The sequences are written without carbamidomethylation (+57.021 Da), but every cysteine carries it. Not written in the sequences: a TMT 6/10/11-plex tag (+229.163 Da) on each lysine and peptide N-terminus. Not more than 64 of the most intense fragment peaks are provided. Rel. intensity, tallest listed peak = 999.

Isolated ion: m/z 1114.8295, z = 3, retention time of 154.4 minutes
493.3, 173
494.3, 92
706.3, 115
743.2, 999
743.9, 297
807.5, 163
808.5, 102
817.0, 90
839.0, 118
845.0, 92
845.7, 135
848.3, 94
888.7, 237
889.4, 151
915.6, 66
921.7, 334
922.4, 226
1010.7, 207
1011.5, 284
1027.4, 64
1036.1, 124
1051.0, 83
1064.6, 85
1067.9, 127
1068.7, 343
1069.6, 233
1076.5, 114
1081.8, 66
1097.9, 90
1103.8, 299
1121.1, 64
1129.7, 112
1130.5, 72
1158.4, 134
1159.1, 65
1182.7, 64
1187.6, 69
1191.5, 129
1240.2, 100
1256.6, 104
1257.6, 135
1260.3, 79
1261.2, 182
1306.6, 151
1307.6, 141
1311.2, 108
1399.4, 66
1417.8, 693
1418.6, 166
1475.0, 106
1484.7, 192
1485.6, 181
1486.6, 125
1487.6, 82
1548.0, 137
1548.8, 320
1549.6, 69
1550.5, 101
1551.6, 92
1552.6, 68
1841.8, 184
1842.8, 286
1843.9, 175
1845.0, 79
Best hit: NGEEGM[Oxidation]DIDDPFSGFPMGMGGFTNVNFGR as its M+2 isotope
Posterior probability: 75%
Alternatives: N[Deamidated]GEEGM[Oxidation]DIDDPFSGFPMGMGGFTNVNFGR as its M+1 isotope, probability 15%
Either deamidation, or the instrument picked a heavier isotope.
Protein's organism: Homo sapiens
Explained peaks for the leading candidate: y4+ = 493.3; y6+ = 706.3; y14++ = 743.2; y7+ = 807.5; y7+ 13C = 808.5; y16++ = 845.0; y17++ = 888.7; y19++ = 1010.7; y9+ = 1011.5; y20++ = 1067.9; y10+ = 1068.7; y10+ 13C = 1069.6; y12+ = 1256.6; y14+ = 1484.7; y14+ 13C = 1485.6

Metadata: Organism of origin: Homo sapiens. Sample conditions: fraction: 5. The proteins underwent trypsin digestion. How were the spectra acquired? On Orbitrap Fusion Lumos, using CID. The fragment scans are low resolution (about ±0.5 m/z).